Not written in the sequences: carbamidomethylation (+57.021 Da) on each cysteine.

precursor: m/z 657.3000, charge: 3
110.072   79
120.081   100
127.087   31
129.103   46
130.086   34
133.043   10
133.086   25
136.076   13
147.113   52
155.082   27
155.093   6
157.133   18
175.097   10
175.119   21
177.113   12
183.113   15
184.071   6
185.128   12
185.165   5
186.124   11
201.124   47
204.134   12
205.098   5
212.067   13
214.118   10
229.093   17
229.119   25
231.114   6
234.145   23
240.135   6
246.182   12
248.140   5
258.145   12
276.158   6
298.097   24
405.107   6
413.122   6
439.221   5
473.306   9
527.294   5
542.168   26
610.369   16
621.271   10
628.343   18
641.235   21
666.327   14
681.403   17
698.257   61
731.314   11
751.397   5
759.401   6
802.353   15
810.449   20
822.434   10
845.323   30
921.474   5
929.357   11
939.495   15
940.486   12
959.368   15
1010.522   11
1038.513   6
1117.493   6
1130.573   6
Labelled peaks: 147.113 is y(1) +K; 246.182 is y(2) +V; 473.306 is y(4) +NI; 610.369 is y(5) +H; 681.403 is y(6) +A; 810.449 is y(7) +E; 939.495 is y(8) +E; 1010.522 is y(9) +A; 298.097 is b(2) +HC; 413.122 is b(3) +D; 542.168 is b(4) +E; 641.235 is b(5) +V; 698.257 is b(6) +G; 845.323 is b(7) +F; 959.368 is b(8) +N; 129.103 is y(1)-H2O; 130.086 is y(1)-NH3; 921.474 is y(8)-H2O; 201.124 is int(EV-CO); 205.098 is int(GF); 229.119 is int(EV); 405.107 is int(CDE); 110.072 is Imm-H; 120.081 is Imm-F; 133.043 is Imm-C(cam)
Proposed sequence: HCDEVGFNAEEAHNIVK as its M+1 isotope
Estimated confidence: 0.90
Close rivals: none in contention
Elemental formula: C83H125N25O29S; Bond coverage: 14 of 16; Source protein: Dynein light chain Tctex-type 3 (DYNLT3, P51808); Species: Homo sapiens; Order not fixed by the main ion series: H1-C2, N14-I15

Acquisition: The sample under study is from Homo sapiens. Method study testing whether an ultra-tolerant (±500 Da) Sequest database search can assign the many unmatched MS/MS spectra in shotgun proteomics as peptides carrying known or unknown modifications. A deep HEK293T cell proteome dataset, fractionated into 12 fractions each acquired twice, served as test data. The proteins had been digested by trypsin. The experiment used HCD for fragmentation.